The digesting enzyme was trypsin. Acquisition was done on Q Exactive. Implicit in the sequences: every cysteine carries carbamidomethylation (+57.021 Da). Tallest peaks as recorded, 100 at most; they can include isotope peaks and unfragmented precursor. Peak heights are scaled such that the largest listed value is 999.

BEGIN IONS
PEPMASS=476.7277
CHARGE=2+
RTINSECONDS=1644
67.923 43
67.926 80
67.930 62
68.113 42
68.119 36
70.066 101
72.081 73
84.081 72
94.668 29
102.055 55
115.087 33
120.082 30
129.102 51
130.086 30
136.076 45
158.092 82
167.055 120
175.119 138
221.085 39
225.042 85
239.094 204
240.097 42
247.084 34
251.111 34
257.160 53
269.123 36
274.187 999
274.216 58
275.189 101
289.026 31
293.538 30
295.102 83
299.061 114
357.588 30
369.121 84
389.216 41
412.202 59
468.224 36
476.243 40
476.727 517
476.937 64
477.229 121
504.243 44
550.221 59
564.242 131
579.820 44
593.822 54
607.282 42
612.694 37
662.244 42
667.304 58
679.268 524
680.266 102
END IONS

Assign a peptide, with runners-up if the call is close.
ERYDDVR, 99%

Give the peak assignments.
y2 (274.187) | b5 (679.268) | precursor^2+ (476.727) | y1 (175.119) | b4 (564.242) | precursor^2+ isotope (477.229) | b5 isotope (680.266) | y2 isotope (275.189) | y1-17 (158.092) | Imm-V (72.081) | y6^2+ (412.202) | y5 (667.304) | a1 (102.055) | y2-17 (257.160) | Imm-Y (136.076) | y4 (504.243) | b5-17 (662.244) | y3 (389.216) | b2-17 (269.123)

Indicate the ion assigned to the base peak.
The peak at m/z 274.187 is y2: the last 2 residues (VR), charge 1+.